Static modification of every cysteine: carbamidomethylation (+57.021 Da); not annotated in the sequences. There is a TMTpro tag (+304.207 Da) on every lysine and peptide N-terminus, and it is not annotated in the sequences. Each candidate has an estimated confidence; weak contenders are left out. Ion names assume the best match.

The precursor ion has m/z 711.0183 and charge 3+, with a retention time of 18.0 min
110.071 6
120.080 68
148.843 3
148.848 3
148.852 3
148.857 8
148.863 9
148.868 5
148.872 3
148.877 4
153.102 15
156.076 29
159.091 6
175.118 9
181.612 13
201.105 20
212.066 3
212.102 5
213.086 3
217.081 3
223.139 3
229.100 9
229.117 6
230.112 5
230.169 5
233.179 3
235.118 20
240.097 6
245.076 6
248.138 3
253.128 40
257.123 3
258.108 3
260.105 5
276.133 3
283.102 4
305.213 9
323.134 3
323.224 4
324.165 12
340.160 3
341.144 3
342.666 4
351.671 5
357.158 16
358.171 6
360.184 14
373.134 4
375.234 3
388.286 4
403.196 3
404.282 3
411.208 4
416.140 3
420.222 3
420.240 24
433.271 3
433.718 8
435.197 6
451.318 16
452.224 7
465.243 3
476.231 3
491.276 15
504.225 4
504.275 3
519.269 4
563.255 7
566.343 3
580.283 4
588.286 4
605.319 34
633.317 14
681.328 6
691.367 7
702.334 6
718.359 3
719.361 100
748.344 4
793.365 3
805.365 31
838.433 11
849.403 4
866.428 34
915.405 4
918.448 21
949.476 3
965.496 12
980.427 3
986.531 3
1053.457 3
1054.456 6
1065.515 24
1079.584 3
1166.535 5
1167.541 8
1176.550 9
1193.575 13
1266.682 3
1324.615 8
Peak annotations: 156.076: y1; 253.128: y2; 324.165: y3; 452.224: y4; 580.283: y5; 681.328: y6; 1053.457: y9; 1166.535: y10; 420.240: b1; 491.276: b2; 605.319: b3; 719.361: b4; 866.428: b5; 965.496: b6; 235.118: y2-H2O; 435.197: y4-NH3; 563.255: y5-NH3; 702.334: b4-NH3; 849.403: b5-NH3; 691.367: a4; 838.433: a5; 212.102: int QT-H2O; 217.081: int DE-CO; 229.117: int LD; 230.112: int QT; 240.097: int EQ-H2O; 245.076: int DE; 257.123: int QQ; 258.108: int EQ; 340.160: int QTQ-H2O; 358.171: int QTQ; 373.134: int DEQ; 110.071: imm(H); 120.080: imm(F); 305.213: whole tag
Peptide: DANNFVLDEQTQQAPH
Probability correct: 99%
Elemental formula: C85[13C]7H140N24[15N]2O32
Error: +1.3 ppm
Intensity explained: 55%
Backbone bonds with an ion: 13 of 15
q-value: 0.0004
Protein's organism: Homo sapiens
Peptide ends: one end was not made by the enzyme
Residues whose order the peaks leave open: D8-Q10

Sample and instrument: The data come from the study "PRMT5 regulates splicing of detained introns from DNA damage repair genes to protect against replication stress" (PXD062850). The sample was sourced from Homo sapiens. Sample details: material: Merkel cell carcinoma cells. Peptides were generated by digestion with trypsin. Mass spectrometer Orbitrap Eclipse, fragmentation HCD.